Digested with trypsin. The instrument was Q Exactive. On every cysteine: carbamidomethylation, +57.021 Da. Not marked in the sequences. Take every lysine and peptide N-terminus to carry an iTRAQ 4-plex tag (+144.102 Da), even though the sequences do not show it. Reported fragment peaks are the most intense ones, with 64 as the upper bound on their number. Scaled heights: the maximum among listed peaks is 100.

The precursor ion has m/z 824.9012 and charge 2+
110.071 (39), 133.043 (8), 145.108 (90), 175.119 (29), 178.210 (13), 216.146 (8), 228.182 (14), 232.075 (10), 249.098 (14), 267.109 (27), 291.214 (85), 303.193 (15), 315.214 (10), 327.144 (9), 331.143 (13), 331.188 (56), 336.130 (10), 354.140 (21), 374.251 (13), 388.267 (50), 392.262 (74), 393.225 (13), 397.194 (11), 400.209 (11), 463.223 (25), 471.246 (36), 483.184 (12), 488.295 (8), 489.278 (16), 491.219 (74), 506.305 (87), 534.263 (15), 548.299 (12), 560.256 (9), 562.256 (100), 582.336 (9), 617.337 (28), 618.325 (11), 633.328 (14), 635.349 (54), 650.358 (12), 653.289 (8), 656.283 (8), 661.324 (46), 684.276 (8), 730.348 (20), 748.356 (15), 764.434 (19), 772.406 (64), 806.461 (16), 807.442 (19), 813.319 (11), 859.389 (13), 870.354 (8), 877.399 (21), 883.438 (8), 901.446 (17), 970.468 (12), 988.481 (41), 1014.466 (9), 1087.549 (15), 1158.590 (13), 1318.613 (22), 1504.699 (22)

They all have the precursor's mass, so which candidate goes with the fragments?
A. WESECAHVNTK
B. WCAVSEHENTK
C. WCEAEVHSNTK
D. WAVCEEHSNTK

Chosen: B (WCAVSEHENTK). Ion matches (b and y): 5 for A, 17 for B, 7 for C and 7 for D.

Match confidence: secure
Fragment annotation: y1 at 291.214; y2 at 392.262; y3 at 506.305; y4 at 635.349; y5 at 772.406; y6 at 901.446; y7 at 988.481; y8 at 1087.549; y9 at 1158.590; y10 at 1318.613; b1 at 331.188; b2 at 491.219; b3 at 562.256; b4 at 661.324; b5 at 748.356; b6 at 877.399; b7 at 1014.466; y2-H2O at 374.251; y3-H2O at 488.295; y3-NH3 at 489.278; y4-H2O at 617.337; y4-NH3 at 618.325; y6-H2O at 883.438; y7-H2O at 970.468; b5-H2O at 730.348; b6-H2O at 859.389; a1 at 303.193; a2 at 463.223; a3 at 534.263; a4 at 633.328; internal-CA at 232.075; internal-EH-H2O at 249.098; internal-EH at 267.109; internal-CAV at 331.143; internal-SEH-H2O at 336.130; internal-SEH at 354.140; internal-SEHE at 483.184; imm(H) at 110.071; imm(C(cam)) at 133.043; whole tag at 145.108